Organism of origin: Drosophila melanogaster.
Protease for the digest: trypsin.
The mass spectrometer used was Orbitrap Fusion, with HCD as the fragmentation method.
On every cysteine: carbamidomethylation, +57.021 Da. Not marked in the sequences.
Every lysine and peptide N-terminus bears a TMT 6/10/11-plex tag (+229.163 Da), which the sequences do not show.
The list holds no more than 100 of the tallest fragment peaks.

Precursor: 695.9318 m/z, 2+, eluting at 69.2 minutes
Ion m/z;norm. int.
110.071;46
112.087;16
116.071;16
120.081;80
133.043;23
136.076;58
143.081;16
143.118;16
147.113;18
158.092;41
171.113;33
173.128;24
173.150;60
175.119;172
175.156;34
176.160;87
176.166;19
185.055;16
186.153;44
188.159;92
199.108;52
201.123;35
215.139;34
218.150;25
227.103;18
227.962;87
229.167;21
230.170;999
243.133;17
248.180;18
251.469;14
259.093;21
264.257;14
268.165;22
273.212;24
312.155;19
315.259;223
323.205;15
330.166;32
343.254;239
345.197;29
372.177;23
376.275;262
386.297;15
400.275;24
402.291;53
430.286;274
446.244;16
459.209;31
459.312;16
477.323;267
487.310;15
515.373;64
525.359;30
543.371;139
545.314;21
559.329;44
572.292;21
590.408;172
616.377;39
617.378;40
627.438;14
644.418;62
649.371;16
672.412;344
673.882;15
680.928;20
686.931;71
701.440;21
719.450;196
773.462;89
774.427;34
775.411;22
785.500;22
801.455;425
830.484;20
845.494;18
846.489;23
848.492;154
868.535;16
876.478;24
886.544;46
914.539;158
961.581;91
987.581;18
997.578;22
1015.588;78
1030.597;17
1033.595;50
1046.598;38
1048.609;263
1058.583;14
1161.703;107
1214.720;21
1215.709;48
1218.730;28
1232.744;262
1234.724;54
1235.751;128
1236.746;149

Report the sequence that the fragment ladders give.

Precursor: m/z 695.9318; charge: 2+; neutral mass: 1389.849 Da.

y series, C-terminal residue first, counted from water plus a proton (19.018):
y1 376.275: +357.257 = K(+229.16)
y2 477.323: +101.048 = T
y3 590.408: +113.085 = L/I
y4 719.450: +129.042 = E
y5 848.492: +129.042 = E
y6 961.581: +113.089 = L/I
y7 1048.609: +87.028 = S
Last y ion to whole peptide (MH+): 342.25 = L/I with the terminal +229.16

From a start of one proton (1.007), the b ions read from the N-terminal end:
b1 343.254: +342.247 = L/I with the terminal +229.16
b2 430.286: +87.032 = S
b3 543.371: +113.085 = L/I
b4 672.412: +129.041 = E
b5 801.455: +129.043 = E
b6 914.539: +113.084 = L/I
b7 1015.588: +101.049 = T
Between the last b ion and the whole peptide (MH+ - H2O): 357.26 = K(+229.16)

The matched sequence, LSLEEITK, has a theoretical mass of 1389.848 Da. These steps cannot tell L from I.

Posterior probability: 0.99
Labelled peaks:
173.13: internal SL-CO
201.12: internal SL
215.14: internal IT
230.17: cleaved tag
243.13: internal LE
259.09: internal EE
312.16: internal SLE-H2O
315.26: a1
330.17: internal SLE
343.25: b1
372.18: internal LEE
376.28: y1
402.29: a2
430.29: b2
459.21: internal SLEE
459.31: y2-H2O
477.32: y2
515.37: a3
525.36: b3-H2O
543.37: b3
590.41: y3
644.42: a4
672.41: b4
686.93: prec-H2O++
701.44: y4-H2O
719.45: y4
773.46: a5
801.46: b5
830.48: y5-H2O
848.49: y5
886.54: a6
914.54: b6
961.58: y6
997.58: b7-H2O
1015.59: b7
1030.60: y7-H2O
1048.61: y7